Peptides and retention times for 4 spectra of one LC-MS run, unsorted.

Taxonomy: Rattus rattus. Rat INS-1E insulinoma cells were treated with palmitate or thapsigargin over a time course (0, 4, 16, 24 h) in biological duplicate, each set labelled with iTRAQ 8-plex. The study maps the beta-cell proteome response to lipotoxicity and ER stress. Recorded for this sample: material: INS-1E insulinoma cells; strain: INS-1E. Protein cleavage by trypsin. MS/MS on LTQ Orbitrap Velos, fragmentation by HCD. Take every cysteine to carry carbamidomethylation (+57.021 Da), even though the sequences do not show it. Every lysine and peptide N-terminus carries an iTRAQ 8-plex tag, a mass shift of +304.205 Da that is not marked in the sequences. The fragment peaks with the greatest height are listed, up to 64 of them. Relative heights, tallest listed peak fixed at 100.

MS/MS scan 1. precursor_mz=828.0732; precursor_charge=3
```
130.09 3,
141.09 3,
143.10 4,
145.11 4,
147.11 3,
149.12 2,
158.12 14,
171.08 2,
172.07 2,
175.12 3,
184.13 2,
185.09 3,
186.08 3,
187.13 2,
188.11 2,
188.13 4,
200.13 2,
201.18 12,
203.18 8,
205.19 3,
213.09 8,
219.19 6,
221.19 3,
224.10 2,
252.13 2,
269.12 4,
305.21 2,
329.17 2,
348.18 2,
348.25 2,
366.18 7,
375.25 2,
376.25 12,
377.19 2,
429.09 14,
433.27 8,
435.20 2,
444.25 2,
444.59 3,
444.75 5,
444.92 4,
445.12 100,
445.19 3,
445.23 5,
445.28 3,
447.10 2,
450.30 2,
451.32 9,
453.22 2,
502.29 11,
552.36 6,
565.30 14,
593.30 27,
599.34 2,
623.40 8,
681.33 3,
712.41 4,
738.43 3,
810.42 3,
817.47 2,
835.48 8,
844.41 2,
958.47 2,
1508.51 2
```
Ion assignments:
int(PPG): 252.13
int(PGN): 269.12
tag ion: 305.21
a1: 348.25
int(PPGN): 366.18
b1: 376.25
b2: 433.27
y1: 451.32
y2: 552.36
a3: 565.30
b3: 593.30
y3: 623.40
y4: 738.43
y5-H2O: 817.47
y5: 835.48
b7: 958.47
Peptide matches: {"AGCPPGNSTAGSNGDPDATK": 0.99}
Recorded at 15.2 min

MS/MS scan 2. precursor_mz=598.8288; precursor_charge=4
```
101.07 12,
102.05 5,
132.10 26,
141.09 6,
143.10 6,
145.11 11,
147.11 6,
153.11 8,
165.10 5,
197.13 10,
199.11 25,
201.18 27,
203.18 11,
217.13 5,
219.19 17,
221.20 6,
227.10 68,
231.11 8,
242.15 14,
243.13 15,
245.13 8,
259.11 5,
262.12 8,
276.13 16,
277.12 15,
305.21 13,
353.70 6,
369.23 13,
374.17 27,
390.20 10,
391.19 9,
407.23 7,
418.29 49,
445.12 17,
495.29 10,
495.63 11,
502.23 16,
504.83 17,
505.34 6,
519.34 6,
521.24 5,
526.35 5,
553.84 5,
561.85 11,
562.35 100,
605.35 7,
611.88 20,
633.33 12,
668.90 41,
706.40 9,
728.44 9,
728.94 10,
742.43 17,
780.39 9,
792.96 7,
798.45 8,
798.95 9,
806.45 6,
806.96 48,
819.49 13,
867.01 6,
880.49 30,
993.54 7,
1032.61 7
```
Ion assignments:
imm(Q): 101.07
imm(E): 102.05
y1: 132.10
int(PE-CO): 199.11
int(FP-CO): 217.13
int(PE): 227.10
y2-H2O: 242.15
y2-NH3: 243.13
int(FP): 245.13
int(FE-H2O): 259.11
int(NF): 262.12
int(FQ): 276.13
int(FE): 277.12
tag ion: 305.21
int(EFP): 374.17
y3-NH3: 390.20
y3: 407.23
b1: 418.29
int(PEFQ): 502.23
b4++: 504.83
b4++ iso1: 505.34
b2: 519.34
int(FEFP): 521.24
b5++: 562.35
int(GKD): 605.35
b6++: 611.88
y5: 633.33
b7++: 668.90
int(TGKD): 706.40
b8++: 742.43
y6: 780.39
b9-NH3++: 798.45
b9-NH3++ iso1: 798.95
b9++: 806.96
b10++: 880.49
b12++: 993.54
Peptide matches: {"LTGKDVNFEFPEFQL": 0.99}
Recorded at 62.4 min

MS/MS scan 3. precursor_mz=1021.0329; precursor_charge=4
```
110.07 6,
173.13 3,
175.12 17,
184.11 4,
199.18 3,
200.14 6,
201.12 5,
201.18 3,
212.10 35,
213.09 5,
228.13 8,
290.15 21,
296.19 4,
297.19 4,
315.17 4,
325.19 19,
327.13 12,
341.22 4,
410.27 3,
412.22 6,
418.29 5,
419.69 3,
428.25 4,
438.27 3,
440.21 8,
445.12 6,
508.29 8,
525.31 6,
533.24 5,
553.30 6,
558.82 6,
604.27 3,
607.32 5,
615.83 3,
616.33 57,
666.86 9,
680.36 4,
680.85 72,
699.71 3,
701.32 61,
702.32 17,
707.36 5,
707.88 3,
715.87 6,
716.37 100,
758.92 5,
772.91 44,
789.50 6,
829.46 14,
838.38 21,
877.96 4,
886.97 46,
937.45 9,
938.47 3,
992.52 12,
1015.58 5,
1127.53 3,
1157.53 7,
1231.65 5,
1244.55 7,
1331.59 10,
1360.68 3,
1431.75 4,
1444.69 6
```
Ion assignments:
imm(H): 110.07
int(LS-CO): 173.13
y1: 175.12
int(PN-CO): 184.11
int(NI-CO): 200.14
int(LS): 201.12
int(PN): 212.10
int(DP): 213.09
int(NI): 228.13
y2: 290.15
int(SLN): 315.17
int(PNI): 325.19
int(DPN): 327.13
int(NIL): 341.22
b1: 418.29
y7++: 419.69
int(NILS): 428.25
int(PNIL): 438.27
int(IDPN): 440.21
b6++: 508.29
int(PNILS): 525.31
y4: 533.24
b7++: 558.82
y5: 604.27
b8-H2O++: 607.32
b8++: 616.33
b9++: 680.85
y6: 701.32
y6 iso1: 702.32
b10-H2O++: 707.36
b10++: 716.37
b11++: 772.91
b4: 789.50
b12++: 829.46
y7: 838.38
b13-H2O++: 877.96
b13++: 886.97
y8: 937.45
y8 iso1: 938.47
b15++: 992.52
b6: 1015.58
y10: 1157.53
b8: 1231.65
y11: 1244.55
y12: 1331.59
b9: 1360.68
b10: 1431.75
y13: 1444.69
Peptide matches: {"IRNTPETDEALIDPNILSLNILSSGYVHPAQDDR": 0.99}
Recorded at 61.1 min

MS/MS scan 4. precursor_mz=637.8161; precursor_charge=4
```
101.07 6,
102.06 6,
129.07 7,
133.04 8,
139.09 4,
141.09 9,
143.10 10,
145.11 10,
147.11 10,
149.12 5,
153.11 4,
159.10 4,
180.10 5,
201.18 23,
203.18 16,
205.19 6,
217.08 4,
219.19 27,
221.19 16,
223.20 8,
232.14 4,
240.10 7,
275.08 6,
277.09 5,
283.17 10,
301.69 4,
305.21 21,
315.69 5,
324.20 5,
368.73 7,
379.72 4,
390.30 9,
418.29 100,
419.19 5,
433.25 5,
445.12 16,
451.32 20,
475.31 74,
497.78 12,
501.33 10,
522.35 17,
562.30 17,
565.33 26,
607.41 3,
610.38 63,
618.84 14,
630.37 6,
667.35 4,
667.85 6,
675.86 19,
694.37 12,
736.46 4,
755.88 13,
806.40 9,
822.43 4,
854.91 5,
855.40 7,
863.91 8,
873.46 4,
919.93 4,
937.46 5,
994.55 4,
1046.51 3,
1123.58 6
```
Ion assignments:
imm(Q): 101.07
imm(E): 102.06
imm(C(cam)): 133.04
int(DT): 217.08
int(CN): 275.08
int(M(+15.99)E): 277.09
tag ion: 305.21
y3++: 368.73
a1: 390.30
b1: 418.29
y4++: 433.25
y1: 451.32
y5++: 497.78
b2-CH4SO: 501.33
y6++: 562.30
b2: 565.33
y2: 607.41
y7++: 618.84
b3-CH4SO: 630.37
y8-NH3++: 667.35
y8-NH3++ iso1: 667.85
y8++: 675.86
b3: 694.37
y3: 736.46
y9++: 755.88
y10++: 806.40
b4: 822.43
y11-H2O++: 854.91
y11-NH3++: 855.40
y11++: 863.91
b5-CH4SO: 873.46
b5: 937.46
y5: 994.55
y6: 1123.58
Peptide matches: {"LM(+15.99)EQDTCNLEEEERK": 0.99}
Recorded at 36.2 min